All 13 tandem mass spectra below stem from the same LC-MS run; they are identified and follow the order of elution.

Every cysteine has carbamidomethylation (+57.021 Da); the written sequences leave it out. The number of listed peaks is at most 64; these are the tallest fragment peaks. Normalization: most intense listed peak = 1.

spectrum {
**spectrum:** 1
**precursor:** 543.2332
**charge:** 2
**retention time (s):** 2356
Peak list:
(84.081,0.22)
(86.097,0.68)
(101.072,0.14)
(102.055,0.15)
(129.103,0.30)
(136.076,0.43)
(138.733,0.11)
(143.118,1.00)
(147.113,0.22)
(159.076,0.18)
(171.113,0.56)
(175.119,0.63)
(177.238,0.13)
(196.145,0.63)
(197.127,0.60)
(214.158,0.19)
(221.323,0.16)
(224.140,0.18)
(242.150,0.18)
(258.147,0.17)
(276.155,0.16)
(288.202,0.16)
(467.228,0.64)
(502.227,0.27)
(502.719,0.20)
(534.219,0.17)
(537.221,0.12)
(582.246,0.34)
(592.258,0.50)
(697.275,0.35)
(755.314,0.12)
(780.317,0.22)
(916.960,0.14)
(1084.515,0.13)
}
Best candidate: QLM(ox)DDYER
Match confidence: 99%
Calculated monoisotopic mass: 1084.4495 Da
Precursor mass error: +2.1 ppm
Protein's organism: Streptococcus pneumoniae
Precursor neutral mass: 1084.452 Da
Order not shown by the fragments: Q1-L2, Y6-E7
Labelled peaks: L/I immonium at 86.097; y3 at 467.228; y1 at 175.119; Y immonium at 136.076; y5 at 697.275; y4 at 582.246; y6-CH4SO at 780.317; a2 at 214.158; b2-H2O at 224.140; b2 at 242.150; p-H2O++ at 534.219; E immonium at 102.055; a1 at 101.072

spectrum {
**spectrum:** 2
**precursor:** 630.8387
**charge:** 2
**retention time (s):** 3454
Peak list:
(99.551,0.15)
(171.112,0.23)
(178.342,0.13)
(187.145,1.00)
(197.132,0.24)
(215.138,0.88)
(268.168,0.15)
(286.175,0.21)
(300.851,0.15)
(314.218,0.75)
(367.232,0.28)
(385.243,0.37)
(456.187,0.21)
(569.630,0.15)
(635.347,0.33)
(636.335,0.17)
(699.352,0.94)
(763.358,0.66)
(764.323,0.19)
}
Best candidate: TIVALPGAM(ox)M(ox)PK
Match confidence: 90%
Calculated monoisotopic mass: 1259.6618 Da
Precursor mass error: +0.9 ppm
Protein's organism: Streptococcus pneumoniae
Precursor neutral mass: 1259.663 Da
Order not shown by the fragments: T1-I2, V3-A4, P6-K12
Labelled peaks: a2 at 187.145; y7-CH4SO at 699.352; b2 at 215.138; y7 at 763.358; b4 at 385.243; b4-H2O at 367.232; b2-H2O at 197.132; internal VA at 171.112; internal LPG at 268.168

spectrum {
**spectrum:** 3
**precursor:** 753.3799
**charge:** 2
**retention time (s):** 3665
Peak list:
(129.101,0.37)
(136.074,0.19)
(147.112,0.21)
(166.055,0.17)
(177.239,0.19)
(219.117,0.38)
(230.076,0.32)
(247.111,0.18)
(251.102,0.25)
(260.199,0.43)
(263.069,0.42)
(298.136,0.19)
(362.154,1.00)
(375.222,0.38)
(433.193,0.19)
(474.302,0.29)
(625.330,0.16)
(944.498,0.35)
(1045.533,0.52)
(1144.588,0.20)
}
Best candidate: VDM(ox)VTGNADLVDLK
Match confidence: 90%
Calculated monoisotopic mass: 1504.7443 Da
Precursor mass error: +0.6 ppm
Protein's organism: Streptococcus pneumoniae
Precursor neutral mass: 1504.745 Da
Order not shown by the fragments: V1-T5, G6-V11
Labelled peaks: y2 at 260.199; y3 at 375.222; y1-H2O at 129.101; y9 at 944.498; y1 at 147.112; b3-CH4SO at 298.136

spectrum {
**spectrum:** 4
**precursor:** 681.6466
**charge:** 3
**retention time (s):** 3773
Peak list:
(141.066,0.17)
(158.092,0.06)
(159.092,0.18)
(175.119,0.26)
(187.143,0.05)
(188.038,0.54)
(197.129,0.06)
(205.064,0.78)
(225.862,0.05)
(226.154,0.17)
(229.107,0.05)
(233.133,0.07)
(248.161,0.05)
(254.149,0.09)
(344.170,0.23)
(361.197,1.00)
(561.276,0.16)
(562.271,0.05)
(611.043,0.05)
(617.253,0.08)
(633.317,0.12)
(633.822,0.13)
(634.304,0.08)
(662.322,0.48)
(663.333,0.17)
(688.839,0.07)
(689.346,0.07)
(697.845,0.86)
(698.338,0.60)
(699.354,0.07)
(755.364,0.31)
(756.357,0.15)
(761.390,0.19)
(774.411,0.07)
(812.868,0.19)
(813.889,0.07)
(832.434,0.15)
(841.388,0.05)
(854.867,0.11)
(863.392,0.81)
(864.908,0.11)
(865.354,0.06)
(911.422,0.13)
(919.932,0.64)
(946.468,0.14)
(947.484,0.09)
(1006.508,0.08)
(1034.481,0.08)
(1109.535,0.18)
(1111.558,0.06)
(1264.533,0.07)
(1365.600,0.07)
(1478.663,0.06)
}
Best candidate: GM(ox)ITDDERYNAVTAEWR
Match confidence: 99%
Calculated monoisotopic mass: 2041.9164 Da
Precursor mass error: +0.8 ppm
Protein's organism: Streptococcus pneumoniae
Precursor neutral mass: 2041.918 Da
Order not shown by the fragments: G1-M2, A14-E15
Labelled peaks: y2 at 361.197; y11++ at 697.845; y14++ at 863.392; b2 at 205.064; y15++ at 919.932; y5 at 662.322; y1 at 175.119; y2-NH3 at 344.170; y13++ at 812.868; y6 at 761.390; y9 at 1109.535; W immonium at 159.092; b2-CH4SO at 141.066; y4 at 561.276; y7 at 832.434; y8 at 946.468; y15-NH3++ at 911.422; y10++ M+1 at 633.822; y10++ at 633.317; b3-CH4SO at 254.149; y11-H2O++ M+1 at 689.346; y11-H2O++ at 688.839; b11-H2O at 1264.533; y1-NH3 at 158.092

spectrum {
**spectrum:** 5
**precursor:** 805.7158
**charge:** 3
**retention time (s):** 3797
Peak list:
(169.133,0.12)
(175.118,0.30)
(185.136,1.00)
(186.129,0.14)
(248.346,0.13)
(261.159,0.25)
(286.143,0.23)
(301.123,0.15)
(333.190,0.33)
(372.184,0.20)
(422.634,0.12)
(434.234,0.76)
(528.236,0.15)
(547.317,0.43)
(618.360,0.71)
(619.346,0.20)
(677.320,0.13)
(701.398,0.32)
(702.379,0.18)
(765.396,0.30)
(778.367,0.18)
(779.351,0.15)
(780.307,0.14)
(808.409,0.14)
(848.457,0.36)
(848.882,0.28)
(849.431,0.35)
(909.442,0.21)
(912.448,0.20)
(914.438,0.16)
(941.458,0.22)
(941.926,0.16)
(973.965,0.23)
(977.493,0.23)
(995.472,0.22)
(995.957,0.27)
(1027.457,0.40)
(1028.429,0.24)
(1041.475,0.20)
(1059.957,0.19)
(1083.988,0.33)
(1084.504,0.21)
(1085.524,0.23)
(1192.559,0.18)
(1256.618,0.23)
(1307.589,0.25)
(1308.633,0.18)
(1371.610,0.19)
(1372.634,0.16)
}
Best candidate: AIIGDGGAM(ox)GGKDSQEFM(ox)AITSAR
Match confidence: 90%
Calculated monoisotopic mass: 2414.1206 Da
Precursor mass error: +2.1 ppm
Protein's organism: Streptococcus pneumoniae
Precursor neutral mass: 2414.126 Da
Order not shown by the fragments: A1-K12, S14-E16, S22-A23
Labelled peaks: y4 at 434.234; y6 at 618.360; y5 at 547.317; y8-CH4SO at 848.457; y3 at 333.190; y7 at 765.396; y1 at 175.118; y11 at 1256.618; y8 at 912.448; y12 at 1371.610; y12-H2O++ at 677.320

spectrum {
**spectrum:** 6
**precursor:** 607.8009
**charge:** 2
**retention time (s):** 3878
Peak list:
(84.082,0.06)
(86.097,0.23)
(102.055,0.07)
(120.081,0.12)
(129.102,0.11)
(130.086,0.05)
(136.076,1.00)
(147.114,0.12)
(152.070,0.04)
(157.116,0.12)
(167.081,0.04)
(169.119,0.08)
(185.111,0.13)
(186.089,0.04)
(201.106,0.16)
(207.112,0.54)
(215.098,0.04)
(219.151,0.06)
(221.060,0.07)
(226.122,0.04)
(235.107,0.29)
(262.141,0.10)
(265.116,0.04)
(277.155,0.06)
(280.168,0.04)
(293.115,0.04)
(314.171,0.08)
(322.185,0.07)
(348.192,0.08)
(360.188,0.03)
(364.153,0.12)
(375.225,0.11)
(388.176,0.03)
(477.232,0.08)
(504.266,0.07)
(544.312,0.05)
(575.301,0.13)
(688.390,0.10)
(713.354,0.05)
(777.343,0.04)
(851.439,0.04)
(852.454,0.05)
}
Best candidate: YAEYLAELDK
Match confidence: 99%
Calculated monoisotopic mass: 1213.5867 Da
Precursor mass error: +0.5 ppm
Protein's organism: Streptococcus pneumoniae
Precursor neutral mass: 1213.587 Da
Order not shown by the fragments: Y1-A2
Labelled peaks: Y immonium at 136.076; a2 at 207.112; b2 at 235.107; L/I immonium at 86.097; y5 at 575.301; y1 at 147.114; b3 at 364.153; y3 at 375.225; y1-H2O at 129.102; y6 at 688.390; y2 at 262.141; internal YLA at 348.192; internal AEYL at 477.232; internal LAE at 314.171; y4 at 504.266; E immonium at 102.055; K-NH3 immonium at 84.082; internal YL at 277.155; y1-NH3 at 130.086; internal EY at 293.115; y7 at 851.439

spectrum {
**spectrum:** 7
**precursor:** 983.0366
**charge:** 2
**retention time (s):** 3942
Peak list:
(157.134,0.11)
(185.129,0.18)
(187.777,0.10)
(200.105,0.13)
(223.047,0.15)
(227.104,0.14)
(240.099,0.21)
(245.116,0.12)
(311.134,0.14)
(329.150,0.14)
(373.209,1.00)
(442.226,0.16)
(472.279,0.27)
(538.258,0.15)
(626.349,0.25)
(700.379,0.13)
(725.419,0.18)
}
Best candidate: LAEQAQQVQAVVEVVPEK
Match confidence: 90%
Calculated monoisotopic mass: 1964.0579 Da
Precursor mass error: +0.4 ppm
Protein's organism: Streptococcus pneumoniae
Precursor neutral mass: 1964.059 Da
Order not shown by the fragments: L1-A2, E3-Q4, A5-V14, P16-K18
Labelled peaks: y3 at 373.209; y4 at 472.279; b2 at 185.129; b4 at 442.226; internal PE at 227.104; internal QA at 200.105; a2 at 157.134

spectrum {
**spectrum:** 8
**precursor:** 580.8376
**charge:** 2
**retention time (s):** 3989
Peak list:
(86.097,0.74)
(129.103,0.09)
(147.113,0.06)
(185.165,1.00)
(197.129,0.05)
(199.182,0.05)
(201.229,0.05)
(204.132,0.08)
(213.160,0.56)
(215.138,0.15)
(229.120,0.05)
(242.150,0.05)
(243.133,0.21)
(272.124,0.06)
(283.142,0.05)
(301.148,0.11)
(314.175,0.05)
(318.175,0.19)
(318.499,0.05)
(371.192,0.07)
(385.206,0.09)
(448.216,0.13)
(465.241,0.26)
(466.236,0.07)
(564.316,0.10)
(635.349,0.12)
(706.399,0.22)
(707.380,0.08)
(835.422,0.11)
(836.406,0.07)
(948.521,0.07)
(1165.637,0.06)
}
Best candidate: VILEAAVFNGK
Match confidence: 99%
Calculated monoisotopic mass: 1159.6601 Da
Precursor mass error: +0.5 ppm
Protein's organism: Streptococcus pneumoniae
Precursor neutral mass: 1159.661 Da
Order not shown by the fragments: V1-I2
Labelled peaks: a2 at 185.165; L/I immonium at 86.097; b2 at 213.160; y4 at 465.241; y7 at 706.399; internal LE at 243.133; y3 at 318.175; internal LE-CO at 215.138; y4-NH3 at 448.216; y6 at 635.349; y3-NH3 at 301.148; y8 at 835.422; y5 at 564.316; y1-H2O at 129.103; internal LEAA at 385.206; y2 at 204.132; internal EAAV at 371.192; y9 at 948.521; y1 at 147.113; internal EAA at 272.124; internal AAV at 242.150

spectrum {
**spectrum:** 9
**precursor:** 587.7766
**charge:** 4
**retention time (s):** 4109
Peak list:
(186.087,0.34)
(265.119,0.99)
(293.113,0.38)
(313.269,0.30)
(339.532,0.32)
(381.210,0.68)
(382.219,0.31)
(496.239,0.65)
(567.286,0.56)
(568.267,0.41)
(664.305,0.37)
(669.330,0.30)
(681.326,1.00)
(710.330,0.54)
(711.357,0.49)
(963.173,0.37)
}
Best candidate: YEDTNKHLFGVDFTNADYAK
Match confidence: 90%
Calculated monoisotopic mass: 2347.0757 Da
Precursor mass error: +0.7 ppm
Protein's organism: Streptococcus pneumoniae
Precursor neutral mass: 2347.077 Da
Order not shown by the fragments: Y1-E2, D3-D12, F13-T14, Y18-K20
Labelled peaks: y6 at 681.326; a2 at 265.119; y3 at 381.210; y4 at 496.239; y5 at 567.286; b12++ at 710.330; b2 at 293.113; y6-NH3 at 664.305; internal NA at 186.087

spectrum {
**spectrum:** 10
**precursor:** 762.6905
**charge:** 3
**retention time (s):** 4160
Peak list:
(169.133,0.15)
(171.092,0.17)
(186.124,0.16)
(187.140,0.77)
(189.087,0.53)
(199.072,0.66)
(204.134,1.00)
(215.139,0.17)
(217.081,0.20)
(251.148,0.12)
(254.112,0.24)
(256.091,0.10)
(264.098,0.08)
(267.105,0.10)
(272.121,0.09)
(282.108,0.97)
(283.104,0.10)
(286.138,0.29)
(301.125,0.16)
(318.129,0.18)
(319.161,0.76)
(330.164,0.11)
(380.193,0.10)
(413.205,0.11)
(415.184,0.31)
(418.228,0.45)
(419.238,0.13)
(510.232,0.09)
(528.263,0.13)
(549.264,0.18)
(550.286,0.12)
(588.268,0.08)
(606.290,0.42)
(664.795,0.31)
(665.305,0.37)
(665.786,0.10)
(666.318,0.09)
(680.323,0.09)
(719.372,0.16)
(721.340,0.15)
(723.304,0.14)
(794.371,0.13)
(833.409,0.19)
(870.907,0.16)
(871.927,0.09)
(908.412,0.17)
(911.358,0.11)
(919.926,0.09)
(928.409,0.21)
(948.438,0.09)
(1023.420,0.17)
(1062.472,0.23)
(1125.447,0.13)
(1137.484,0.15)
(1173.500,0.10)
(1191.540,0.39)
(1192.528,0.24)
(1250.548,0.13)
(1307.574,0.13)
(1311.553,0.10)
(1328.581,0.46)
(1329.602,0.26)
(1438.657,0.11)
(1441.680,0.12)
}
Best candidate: DTTIDGLEIHENDNLGMVDGK
Match confidence: 99%
Calculated monoisotopic mass: 2285.0482 Da
Precursor mass error: +0.7 ppm
Protein's organism: Streptococcus pneumoniae
Precursor neutral mass: 2285.050 Da
Order not shown by the fragments: D1-T2, I4-D5, G6-E8, G20-K21
Labelled peaks: y2 at 204.134; y3 at 319.161; b2-H2O at 199.072; a2 at 189.087; y12 at 1328.581; y4 at 418.228; y6 at 606.290; y11 at 1191.540; y12++ at 664.795; internal IDG at 286.138; y10 at 1062.472; b2 at 217.081; y8 at 833.409; y5 at 549.264; b3 at 318.129; internal TI at 215.139; y2-H2O at 186.124; y7 at 719.372; y16++ at 870.907; y13++ at 721.340; internal IH at 251.148; y13 at 1441.680; b4-H2O at 413.205; internal TID at 330.164; internal EIH at 380.193; internal HE at 267.105; y12-NH3 at 1311.553; y11-H2O at 1173.500; y9 at 948.438; internal VDG at 272.121; y17-NH3++ at 919.926

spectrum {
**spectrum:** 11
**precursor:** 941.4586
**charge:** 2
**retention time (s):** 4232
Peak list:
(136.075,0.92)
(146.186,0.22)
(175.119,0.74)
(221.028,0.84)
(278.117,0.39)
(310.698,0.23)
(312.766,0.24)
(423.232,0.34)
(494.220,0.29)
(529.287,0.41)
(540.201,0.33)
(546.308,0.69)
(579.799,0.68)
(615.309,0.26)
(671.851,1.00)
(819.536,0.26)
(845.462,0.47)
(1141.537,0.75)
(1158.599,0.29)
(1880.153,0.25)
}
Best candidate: GGYFDLAPTDLADNTRR
Match confidence: 90%
Calculated monoisotopic mass: 1880.9017 Da
Precursor mass error: +0.5 ppm
Protein's organism: Streptococcus pneumoniae
Precursor neutral mass: 1880.903 Da
Order not shown by the fragments: G1-Y3, F4-D5, P8-D10, L11-D13, N14-R16
Labelled peaks: y12++ at 671.851; Y immonium at 136.075; y1 at 175.119; y4 at 546.308; y10++ at 579.799; y7 at 845.462; y4-NH3 at 529.287; b3 at 278.117; b5 at 540.201; y10 at 1158.599; y11++ at 615.309

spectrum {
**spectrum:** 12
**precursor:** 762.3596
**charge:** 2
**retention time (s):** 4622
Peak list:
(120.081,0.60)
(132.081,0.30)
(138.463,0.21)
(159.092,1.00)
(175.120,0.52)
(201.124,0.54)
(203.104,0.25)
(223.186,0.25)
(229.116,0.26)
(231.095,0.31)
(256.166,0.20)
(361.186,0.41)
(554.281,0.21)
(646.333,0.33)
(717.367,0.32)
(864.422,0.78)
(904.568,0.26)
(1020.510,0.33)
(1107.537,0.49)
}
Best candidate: TEWSGVFAGLDADR
Match confidence: 90%
Calculated monoisotopic mass: 1522.7052 Da
Precursor mass error: -0.4 ppm
Protein's organism: Streptococcus pneumoniae
Precursor neutral mass: 1522.705 Da
Order not shown by the fragments: T1-E2, G5-V6, F7-D11, A12-D13
Labelled peaks: W immonium at 159.092; y8 at 864.422; F immonium at 120.081; y1 at 175.120; y11 at 1107.537; y3 at 361.186; y10 at 1020.510; b2 at 231.095; a2 at 203.104; y11++ at 554.281

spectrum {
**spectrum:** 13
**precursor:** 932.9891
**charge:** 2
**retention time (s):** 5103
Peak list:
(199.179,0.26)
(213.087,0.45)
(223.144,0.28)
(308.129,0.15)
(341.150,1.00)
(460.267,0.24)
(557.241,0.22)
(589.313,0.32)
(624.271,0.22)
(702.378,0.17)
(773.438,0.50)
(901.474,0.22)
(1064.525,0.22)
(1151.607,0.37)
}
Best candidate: ILPDQFSYQAIEDVVK
Match confidence: 90%
Calculated monoisotopic mass: 1863.9618 Da
Precursor mass error: +1.0 ppm
Protein's organism: Streptococcus pneumoniae
Precursor neutral mass: 1863.964 Da
Order not shown by the fragments: I1-F6, S7-Q9, A10-I11, D13-K16
Labelled peaks: y7 at 773.438; y10 at 1151.607; y5 at 589.313; a2 at 199.179; y4 at 460.267

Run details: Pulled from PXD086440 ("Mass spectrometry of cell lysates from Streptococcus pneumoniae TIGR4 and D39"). The study's record names Streptococcus pneumoniae TIGR4 and Streptococcus pneumoniae D39. Recorded for this sample: strain: TIGR4; genotype: wild type; material: cell lysate; extract: size-exclusion fractions 4-5, >10 kDa, SDS-PAGE band. Protease for the digest: trypsin. The instrument used was Q Exactive HF.